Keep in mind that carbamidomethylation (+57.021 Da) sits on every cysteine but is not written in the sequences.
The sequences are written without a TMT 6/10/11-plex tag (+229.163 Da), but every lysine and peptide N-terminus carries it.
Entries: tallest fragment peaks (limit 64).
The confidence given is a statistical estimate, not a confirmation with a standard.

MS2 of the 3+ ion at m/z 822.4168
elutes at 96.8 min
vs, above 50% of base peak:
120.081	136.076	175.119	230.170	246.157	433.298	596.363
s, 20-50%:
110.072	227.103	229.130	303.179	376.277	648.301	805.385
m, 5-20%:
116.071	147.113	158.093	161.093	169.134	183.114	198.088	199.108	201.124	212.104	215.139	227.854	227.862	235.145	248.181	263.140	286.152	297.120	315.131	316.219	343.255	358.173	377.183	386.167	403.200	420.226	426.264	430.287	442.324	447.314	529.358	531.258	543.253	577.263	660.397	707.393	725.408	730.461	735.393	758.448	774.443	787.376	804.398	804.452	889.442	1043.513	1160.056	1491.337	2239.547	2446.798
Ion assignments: y1 +R = 175.119; y2 +Q = 303.179; y5 +TED = 648.301; y7 +QI = 889.442; b1 +I = 343.255; b2 +S = 430.287; b3 +V = 529.358; b4 +M = 660.397; b6 +GG = 774.443; y1-NH3 = 158.093; y2-NH3 = 286.152; y9-CH4SO = 1043.513; y14-NH3^2 = 787.376; whole tag = 230.170
Best candidate: ISVMGGTQAANVM[+15.9949]AQITEDQR
ID confidence: 0.90
PTMs: oxidation on M13; Chemical formula: C98[13C]4H174N29[15N]O36S2; Calculated monoisotopic mass: 2464.2253 Da; Explained intensity: 28%; Bond coverage: 9 of 20; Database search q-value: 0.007; Species: Drosophila melanogaster; Observed mass: 2464.229 Da; Stretches of unproven order: T7-A14, Q15-I16, T17-D19

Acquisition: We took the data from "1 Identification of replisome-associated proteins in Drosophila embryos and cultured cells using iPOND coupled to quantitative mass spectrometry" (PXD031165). organism=Drosophila melanogaster. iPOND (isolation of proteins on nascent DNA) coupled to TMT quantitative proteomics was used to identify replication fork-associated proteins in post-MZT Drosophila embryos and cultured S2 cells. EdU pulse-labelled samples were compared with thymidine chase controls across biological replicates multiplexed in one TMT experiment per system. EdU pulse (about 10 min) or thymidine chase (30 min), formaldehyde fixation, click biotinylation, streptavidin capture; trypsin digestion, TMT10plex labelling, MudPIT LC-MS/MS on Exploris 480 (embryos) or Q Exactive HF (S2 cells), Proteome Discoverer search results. Proteins were subjected to digestion with trypsin. Fragmented using HCD.